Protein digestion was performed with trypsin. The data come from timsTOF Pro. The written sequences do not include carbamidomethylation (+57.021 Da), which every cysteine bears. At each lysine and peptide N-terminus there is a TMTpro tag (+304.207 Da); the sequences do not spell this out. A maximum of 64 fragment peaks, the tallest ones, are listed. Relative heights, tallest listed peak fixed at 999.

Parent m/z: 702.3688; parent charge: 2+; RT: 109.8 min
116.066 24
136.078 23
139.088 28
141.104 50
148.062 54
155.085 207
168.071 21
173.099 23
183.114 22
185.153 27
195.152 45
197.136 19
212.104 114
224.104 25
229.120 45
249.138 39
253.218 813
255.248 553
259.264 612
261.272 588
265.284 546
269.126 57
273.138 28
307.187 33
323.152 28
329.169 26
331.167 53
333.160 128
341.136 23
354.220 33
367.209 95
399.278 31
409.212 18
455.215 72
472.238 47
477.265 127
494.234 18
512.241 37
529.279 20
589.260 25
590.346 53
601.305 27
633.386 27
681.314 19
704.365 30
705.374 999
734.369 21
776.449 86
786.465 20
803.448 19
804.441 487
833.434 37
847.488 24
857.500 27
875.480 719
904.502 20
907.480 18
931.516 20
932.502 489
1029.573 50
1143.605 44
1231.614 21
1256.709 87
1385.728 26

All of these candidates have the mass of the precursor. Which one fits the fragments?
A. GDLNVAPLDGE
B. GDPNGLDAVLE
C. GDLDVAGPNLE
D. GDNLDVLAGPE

Option C.

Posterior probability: 0.99
Peak assignments: {"148.06": "y1", "269.13": "internal-GPN", "455.22": "y4-NH3", "472.24": "y4", "477.27": "b2", "512.24": "y5-NH3", "590.35": "b3", "705.37": "b4", "776.45": "a5", "804.44": "b5", "847.49": "a6", "875.48": "b6", "904.50": "a7", "932.50": "b7", "1029.57": "b8", "1143.61": "b9"}